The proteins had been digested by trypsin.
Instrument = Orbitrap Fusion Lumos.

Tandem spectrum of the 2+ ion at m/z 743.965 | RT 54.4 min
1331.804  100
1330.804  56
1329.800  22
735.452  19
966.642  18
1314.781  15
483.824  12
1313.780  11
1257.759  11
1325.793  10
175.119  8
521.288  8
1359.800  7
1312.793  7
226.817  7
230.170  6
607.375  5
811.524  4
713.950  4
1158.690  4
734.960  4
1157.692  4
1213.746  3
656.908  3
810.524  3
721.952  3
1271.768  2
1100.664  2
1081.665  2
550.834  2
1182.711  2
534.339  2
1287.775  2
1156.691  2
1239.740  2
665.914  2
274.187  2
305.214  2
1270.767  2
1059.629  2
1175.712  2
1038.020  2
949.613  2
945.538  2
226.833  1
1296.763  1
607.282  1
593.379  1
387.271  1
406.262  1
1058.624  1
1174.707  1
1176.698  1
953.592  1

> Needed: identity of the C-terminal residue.
R = arginine.

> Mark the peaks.
mz,ion
175.119,y1
274.187,y2
305.214,cleaved tag
387.271,y3
406.262,b1
483.824,y5 2+
521.288,b2
534.339,y4
550.834,b4 2+
607.375,b5 2+
656.908,b6 2+
734.960,precursor-H2O 2+
735.452,precursor-NH3 2+
949.613,y5-NH3
953.592,b3
966.642,y5
1081.665,y6
1100.664,b4
1213.746,b5

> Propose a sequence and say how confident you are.
[TMTpro]-TDK[TMTpro]FIVR
Match probability: 99%

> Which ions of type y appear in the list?
y1, y2, y3, y4, y5 and y6.

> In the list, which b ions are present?
b1, b2, b3, b4, b5 and b6.

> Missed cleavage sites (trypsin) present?
Total missed: 1 (after K3).

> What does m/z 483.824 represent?
The m/z 483.824 peak is y5 2+, meaning the last 5 residues (KFIVR), charge 2+.